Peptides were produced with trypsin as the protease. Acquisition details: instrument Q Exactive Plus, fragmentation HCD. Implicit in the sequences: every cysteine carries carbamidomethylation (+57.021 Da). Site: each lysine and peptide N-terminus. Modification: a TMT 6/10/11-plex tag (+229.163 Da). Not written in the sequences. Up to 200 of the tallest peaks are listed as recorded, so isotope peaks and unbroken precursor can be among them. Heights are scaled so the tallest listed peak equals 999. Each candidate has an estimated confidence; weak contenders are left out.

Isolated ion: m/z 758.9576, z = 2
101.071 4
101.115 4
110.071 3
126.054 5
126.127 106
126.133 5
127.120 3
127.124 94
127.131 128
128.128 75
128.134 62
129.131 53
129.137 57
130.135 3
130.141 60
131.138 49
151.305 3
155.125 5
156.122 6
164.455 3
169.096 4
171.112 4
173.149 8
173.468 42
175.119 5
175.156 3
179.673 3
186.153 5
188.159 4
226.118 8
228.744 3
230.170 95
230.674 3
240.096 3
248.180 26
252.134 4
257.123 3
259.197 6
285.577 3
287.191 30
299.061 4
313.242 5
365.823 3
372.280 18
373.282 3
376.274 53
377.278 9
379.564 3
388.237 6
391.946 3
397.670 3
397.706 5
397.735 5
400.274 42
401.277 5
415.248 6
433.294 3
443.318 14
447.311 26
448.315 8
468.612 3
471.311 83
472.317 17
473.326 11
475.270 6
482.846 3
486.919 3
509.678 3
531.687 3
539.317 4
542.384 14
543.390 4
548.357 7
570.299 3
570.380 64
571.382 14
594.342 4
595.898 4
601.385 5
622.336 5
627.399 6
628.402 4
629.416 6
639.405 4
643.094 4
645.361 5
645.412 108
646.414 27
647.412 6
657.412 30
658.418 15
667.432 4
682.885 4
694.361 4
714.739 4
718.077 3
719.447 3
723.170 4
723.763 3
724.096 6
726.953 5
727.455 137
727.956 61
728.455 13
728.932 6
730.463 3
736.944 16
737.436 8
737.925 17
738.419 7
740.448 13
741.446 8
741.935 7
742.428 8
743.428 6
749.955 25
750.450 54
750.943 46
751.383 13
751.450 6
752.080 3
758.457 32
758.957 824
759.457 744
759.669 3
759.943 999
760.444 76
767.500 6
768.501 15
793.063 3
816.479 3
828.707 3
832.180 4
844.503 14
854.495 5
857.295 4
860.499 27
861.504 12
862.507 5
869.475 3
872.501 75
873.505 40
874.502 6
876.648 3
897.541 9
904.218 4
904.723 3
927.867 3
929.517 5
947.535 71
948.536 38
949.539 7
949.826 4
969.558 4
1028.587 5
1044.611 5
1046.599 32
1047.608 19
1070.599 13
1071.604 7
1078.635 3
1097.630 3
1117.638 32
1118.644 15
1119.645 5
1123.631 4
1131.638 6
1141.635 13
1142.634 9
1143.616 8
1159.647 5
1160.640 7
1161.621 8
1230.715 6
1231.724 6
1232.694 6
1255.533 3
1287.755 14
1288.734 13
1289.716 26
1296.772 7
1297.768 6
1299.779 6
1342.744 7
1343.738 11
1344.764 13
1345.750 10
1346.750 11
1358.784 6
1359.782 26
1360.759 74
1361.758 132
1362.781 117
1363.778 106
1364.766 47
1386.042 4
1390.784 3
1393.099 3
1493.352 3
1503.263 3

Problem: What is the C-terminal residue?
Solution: Lysine, K.

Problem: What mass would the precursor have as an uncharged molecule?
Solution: M = (m/z − 1.00728) × 2 = 1515.901 Da.

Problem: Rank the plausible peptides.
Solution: GLAVSTNPTAK [confident]

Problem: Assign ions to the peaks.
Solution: 758.957 prec++, 759.457 prec++ 13C, 127.131 tag reporter, 645.412 y4, 126.127 tag reporter, 230.170 whole tag, 127.124 tag reporter, 471.311 b3, 128.128 tag reporter, 872.501 b7, 947.535 y7, 570.380 b4, 128.134 tag reporter, 130.141 tag reporter, 129.137 tag reporter, 750.450 prec-NH3++, 376.274 y1, 129.131 tag reporter, 131.138 tag reporter, 400.274 b2, 873.505 b7 13C, 948.536 y7 13C, 1046.599 y8, 1117.638 y9, 657.412 b5, 287.191 b1, 646.414 y4 13C, 860.499 y6, 447.311 y2, 749.955 prec-H2O++, 1047.608 y8 13C, 372.280 a2, 472.317 b3 13C, 658.418 b5 13C, 1118.644 y9 13C, 844.503 a7, 571.382 b4 13C, 542.384 a4, 443.318 a3, 1141.635 b10, 740.448 b6-H2O, 1070.599 b9, 861.504 y6 13C, 377.278 y1 13C, 1142.634 b10 13C, 741.446 b6-H2O 13C, 742.428 y5-NH3, 448.315 y2 13C, 548.357 y3, 1071.604 b9 13C, 949.539 y7 13C2, 1230.715 y10, 259.197 a1, 627.399 y4-H2O, 1231.724 y10 13C, 647.412 y4 13C2, 629.416 a5, 874.502 b7 13C2, 743.428 y5-NH3 13C, 401.277 b2 13C, 929.517 y7-H2O, 126.133 tag reporter, 1119.645 y9 13C2, 1028.587 y8-H2O, 854.495 b7-H2O, 862.507 y6 13C2, 543.390 a4 13C, 1123.631 b10-H2O, 628.402 y4-H2O 13C, 171.112 int. AV, 639.405 b5-H2O, 969.558 b8, 130.135 tag reporter, 373.282 a2 13C, 127.120 tag reporter